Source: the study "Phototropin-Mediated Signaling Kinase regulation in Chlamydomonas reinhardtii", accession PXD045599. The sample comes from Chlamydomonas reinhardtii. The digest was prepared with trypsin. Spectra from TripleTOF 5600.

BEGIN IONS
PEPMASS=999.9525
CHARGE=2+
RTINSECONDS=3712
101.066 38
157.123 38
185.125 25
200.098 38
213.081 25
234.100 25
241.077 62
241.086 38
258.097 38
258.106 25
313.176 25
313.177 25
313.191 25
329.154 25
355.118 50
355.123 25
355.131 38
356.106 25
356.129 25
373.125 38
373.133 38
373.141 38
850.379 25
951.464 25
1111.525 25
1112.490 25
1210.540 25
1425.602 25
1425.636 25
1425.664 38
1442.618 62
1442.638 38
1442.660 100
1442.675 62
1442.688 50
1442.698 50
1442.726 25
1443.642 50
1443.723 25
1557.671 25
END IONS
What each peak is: y12 1442.618, y13 1557.671, b2 185.125, b3 313.191, y12-17 1425.602
Best hit: LAQEDPSFNFSRDEETN
Confidence: tentative
Neutral mass: 1997.890 Da